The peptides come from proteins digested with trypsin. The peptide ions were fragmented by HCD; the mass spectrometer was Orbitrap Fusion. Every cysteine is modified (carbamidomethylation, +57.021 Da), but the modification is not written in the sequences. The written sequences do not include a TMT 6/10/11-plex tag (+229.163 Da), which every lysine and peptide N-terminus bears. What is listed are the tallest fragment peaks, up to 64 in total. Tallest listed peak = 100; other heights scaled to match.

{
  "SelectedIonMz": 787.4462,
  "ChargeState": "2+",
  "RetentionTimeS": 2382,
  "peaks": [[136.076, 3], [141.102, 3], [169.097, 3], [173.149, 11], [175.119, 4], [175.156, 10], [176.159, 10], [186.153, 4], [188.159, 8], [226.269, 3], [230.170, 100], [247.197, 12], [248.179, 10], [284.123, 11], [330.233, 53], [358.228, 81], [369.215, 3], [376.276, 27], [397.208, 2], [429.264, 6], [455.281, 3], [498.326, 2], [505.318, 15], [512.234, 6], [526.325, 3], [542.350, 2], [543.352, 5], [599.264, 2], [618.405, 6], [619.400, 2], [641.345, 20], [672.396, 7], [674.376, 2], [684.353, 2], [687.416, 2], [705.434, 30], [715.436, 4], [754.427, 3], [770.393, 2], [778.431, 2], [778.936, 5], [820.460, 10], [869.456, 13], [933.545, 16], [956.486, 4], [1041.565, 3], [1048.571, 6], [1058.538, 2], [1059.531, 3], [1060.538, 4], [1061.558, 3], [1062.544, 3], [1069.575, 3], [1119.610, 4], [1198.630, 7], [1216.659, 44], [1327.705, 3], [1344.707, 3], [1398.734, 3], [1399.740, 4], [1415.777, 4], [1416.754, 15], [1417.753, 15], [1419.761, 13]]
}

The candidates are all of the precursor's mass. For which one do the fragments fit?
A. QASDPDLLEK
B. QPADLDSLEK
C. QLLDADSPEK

B: QPADLDSLEK.

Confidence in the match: almost certain
Labelled peaks:
230.170	cleaved tag
358.228	b1
330.233	a1
1216.659	y9
705.434	y4
376.276	y1
641.345	b4
933.545	y6
505.318	y2
869.456	b6
284.123	internal PAD
820.460	y5
618.405	y3
1048.571	y7
512.234	internal PADLD
778.936	parent-NH3^2
1119.610	y8
956.486	b7
141.102	internal PA-CO
169.097	internal PA
754.427	b5
1069.575	b8
455.281	b2
599.264	internal PADLDS
498.326	a3
397.208	internal PADL